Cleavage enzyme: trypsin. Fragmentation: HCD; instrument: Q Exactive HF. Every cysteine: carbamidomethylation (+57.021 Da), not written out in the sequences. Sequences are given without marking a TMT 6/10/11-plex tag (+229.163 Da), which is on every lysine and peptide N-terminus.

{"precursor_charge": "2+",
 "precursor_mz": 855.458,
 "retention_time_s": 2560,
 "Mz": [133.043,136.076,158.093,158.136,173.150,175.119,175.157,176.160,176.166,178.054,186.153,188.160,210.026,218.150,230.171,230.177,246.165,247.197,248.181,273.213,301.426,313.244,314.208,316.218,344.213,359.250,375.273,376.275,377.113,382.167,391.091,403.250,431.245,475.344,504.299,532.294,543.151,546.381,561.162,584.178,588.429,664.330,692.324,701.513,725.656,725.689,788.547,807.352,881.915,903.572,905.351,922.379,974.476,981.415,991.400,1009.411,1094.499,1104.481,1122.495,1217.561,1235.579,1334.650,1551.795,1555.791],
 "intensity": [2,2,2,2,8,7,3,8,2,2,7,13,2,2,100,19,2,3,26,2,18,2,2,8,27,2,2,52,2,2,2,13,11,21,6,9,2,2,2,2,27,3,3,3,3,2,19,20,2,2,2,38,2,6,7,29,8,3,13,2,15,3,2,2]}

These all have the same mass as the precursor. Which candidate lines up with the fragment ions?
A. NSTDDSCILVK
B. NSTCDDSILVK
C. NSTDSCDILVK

B, sequence NSTCDDSILVK. How many b and y ions does each candidate match? 11 for A, 16 for B and 11 for C.

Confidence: 0.99
Explained peaks: imm(C(cam)) 133.043, intact tag 230.171, int. SIL 314.208, a1 316.218, b1 344.213, y1-NH3 359.250, y1 376.275, int. TCD 377.113, int. CDD 391.091, a2 403.250, b2 431.245, y2 475.344, a3 504.299, b3 532.294, y3 588.429, a4 664.330, b4 692.324, y4 701.513, y5 788.547, b5 807.352, y6 903.572, b6-NH3 905.351, b6 922.379, a7 981.415, b7-H2O 991.400, b7 1009.411, a8 1094.499, b8-H2O 1104.481, b8 1122.495, b9-H2O 1217.561, b9 1235.579, b10 1334.650